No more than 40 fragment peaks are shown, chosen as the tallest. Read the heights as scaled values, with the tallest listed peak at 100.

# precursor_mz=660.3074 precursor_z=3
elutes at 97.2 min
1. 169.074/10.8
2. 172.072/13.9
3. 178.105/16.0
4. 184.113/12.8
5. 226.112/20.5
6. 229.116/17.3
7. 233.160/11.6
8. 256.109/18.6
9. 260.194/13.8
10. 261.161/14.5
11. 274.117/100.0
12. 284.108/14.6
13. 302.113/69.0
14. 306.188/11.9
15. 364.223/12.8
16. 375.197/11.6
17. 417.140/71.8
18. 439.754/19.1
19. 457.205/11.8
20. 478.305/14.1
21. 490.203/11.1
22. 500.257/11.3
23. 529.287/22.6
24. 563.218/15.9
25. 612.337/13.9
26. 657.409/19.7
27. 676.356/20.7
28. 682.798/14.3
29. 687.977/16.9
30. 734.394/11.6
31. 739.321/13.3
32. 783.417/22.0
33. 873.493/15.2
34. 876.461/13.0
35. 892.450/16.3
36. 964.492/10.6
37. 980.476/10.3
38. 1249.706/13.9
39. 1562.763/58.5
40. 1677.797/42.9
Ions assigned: y2 +LK 260.194, y4 +AF 478.305, y13 1562.763, y14 +D 1677.797, b2 +DW 302.113, b3 +D 417.140, b2-18 284.108, a2 274.117, internal-ID 229.116
Plausible peptides:
  DWDPDEPRDFIDAFLK (high, 90%)
Chemical formula: C91H127N21O29; Precursor error: -5.3 ppm; Matched intensity: 47%; Backbone bonds with an ion: 4 of 15; Residues the ladder does not order: D1-W2, P4-D12, A13-F14, L15-K16

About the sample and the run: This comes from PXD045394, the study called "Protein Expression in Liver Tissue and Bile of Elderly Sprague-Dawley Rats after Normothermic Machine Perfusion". This sample is of Rattus norvegicus origin. Conditions of this sample: strain: Sprague-Dawley; material: liver tissue. Peptides were produced with trypsin as the protease. Mass spectrometer: impact II.